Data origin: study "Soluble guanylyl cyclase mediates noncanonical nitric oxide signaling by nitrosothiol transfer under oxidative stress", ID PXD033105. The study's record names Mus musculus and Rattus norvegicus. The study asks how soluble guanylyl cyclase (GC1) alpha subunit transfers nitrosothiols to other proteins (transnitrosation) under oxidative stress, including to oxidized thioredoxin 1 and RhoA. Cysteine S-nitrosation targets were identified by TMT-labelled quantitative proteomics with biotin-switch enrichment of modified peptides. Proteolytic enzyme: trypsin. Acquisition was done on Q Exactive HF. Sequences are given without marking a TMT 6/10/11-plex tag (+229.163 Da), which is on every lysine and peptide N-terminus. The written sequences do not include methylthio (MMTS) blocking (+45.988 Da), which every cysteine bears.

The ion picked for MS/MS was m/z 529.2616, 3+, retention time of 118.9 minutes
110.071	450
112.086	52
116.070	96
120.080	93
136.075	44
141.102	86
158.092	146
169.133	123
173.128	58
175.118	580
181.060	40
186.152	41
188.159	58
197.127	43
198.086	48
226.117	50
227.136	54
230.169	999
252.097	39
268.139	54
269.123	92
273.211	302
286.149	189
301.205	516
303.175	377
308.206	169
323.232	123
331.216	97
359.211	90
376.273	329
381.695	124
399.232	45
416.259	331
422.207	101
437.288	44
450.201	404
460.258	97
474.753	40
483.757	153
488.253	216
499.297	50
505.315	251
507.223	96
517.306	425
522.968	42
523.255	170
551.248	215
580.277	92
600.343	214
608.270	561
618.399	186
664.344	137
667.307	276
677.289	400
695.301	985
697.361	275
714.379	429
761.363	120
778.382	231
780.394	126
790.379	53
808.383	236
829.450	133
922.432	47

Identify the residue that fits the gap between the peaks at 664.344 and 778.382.
Here the gap is 114.038, a match for asparagine (N) with its residue mass of 114.043.

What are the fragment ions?
175.118 y1 +R, 303.175 y2 +Q, 416.259 y3 +L, 517.306 y4 +T, 664.344 y5 +M[Oxidation], 778.382 y6 +N, 301.205 b1 +A, 450.201 b2 +C, 551.248 b3 +T, 608.270 b4 +G, 695.301 b5 +S, 808.383 b6 +L, 922.432 b7 +N, 158.092 y1-NH3, 286.149 y2-NH3, 399.232 y3-NH3, 499.297 y4-H2O, 600.343 y5-CH4SO, 714.379 y6-CH4SO, 761.363 y6-NH3, 677.289 b5-H2O, 790.379 b6-H2O, 273.211 a1, 422.207 a2, 580.277 a4, 667.307 a5, 780.394 a6, 523.255 parent-H2O^3+, 112.086 immonium R-NH3, 230.169 tag ion

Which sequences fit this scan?
ACTGSLNM[Oxidation]TLQR - 99%

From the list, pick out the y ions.
y1, y2, y3, y4, y5 and y6.

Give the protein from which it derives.
PDZ and LIM domain protein 5 (Pdlim5, Q8CI51, Mus musculus), residues 72 to 83; number of other genes with the same peptide: 2.

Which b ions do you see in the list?
b1, b2, b3, b4, b5, b6 and b7.